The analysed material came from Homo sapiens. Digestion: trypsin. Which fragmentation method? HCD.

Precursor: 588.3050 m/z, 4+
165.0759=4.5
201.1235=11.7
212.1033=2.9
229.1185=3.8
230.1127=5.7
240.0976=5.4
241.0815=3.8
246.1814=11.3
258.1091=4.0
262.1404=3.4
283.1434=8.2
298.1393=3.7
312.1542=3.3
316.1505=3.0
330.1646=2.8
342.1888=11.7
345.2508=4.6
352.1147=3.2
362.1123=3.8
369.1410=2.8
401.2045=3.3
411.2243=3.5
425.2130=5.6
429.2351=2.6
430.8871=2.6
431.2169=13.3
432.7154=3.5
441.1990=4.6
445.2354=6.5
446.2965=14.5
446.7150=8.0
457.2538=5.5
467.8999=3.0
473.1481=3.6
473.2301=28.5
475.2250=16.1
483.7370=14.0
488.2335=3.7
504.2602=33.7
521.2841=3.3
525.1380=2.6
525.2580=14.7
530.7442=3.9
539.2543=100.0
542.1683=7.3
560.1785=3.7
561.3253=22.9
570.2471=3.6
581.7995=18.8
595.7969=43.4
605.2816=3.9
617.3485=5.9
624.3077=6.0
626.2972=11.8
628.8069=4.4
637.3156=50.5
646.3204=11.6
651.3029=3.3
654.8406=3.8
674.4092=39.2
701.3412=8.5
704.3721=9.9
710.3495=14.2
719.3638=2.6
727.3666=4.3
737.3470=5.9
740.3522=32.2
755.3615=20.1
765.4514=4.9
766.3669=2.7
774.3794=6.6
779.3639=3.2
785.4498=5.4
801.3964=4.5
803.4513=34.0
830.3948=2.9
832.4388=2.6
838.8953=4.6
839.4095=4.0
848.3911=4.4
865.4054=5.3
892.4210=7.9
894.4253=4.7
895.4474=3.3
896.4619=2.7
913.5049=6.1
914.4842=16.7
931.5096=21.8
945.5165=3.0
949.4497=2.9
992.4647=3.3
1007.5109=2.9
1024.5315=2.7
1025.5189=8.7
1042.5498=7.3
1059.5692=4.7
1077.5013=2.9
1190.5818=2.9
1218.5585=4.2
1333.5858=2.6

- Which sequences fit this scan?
  RGAGMPGQHGQITQQELDTVVK
Probability: 99%

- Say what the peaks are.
  201.1235 -> internal TV; 212.1033 -> internal TQ-H2O; 229.1185 -> internal LD; 230.1127 -> internal TQ; 240.0976 -> internal QE-H2O; 246.1814 -> y2; 258.1091 -> internal QE; 298.1393 -> internal DTV-H2O; 312.1542 -> internal LDT-H2O; 316.1505 -> internal DTV; 330.1646 -> internal LDT; 342.1888 -> b4; 345.2508 -> y3; 429.2351 -> internal LDTV; 431.2169 -> b13(3+); 445.2354 -> a5; 446.2965 -> y4; 446.7150 -> b9(2+); 457.2538 -> y8-H2O(2+); 473.2301 -> b5; 475.2250 -> b10(2+); 521.2841 -> y9-H2O(2+); 530.7442 -> b11-NH3(2+); 539.2543 -> b11(2+); 561.3253 -> y5; 595.7969 -> b12(2+); 605.2816 -> internal PGQHGQ; 637.3156 -> b13-H2O(2+); 646.3204 -> b13(2+); 674.4092 -> y6; 701.3412 -> b14-H2O(2+); 710.3495 -> b14(2+); 727.3666 -> a8; 737.3470 -> b8-H2O; 755.3615 -> b8; 774.3794 -> b15(2+); 803.4513 -> y7; 830.3948 -> b16-NH3(2+); 838.8953 -> b16(2+); 892.4210 -> b9; 895.4474 -> b17(2+); 913.5049 -> y8-H2O; 914.4842 -> y8-NH3; 931.5096 -> y8; 949.4497 -> b10; 1042.5498 -> y9-NH3; 1059.5692 -> y9; 1077.5013 -> b11; 1190.5818 -> b12

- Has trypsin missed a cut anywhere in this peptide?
  The enzyme failed to cut after R1, giving a count of 1.

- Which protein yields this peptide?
  Protein ERGIC-53 (LMAN1, P49257), residues 373 to 394.

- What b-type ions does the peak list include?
  b4, b5, b8, b9, b10, b11, b12, b13, b14, b15, b16 and b17.

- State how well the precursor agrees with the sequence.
  The deviation from the calculated m/z of 588.3038 is +2.1 ppm.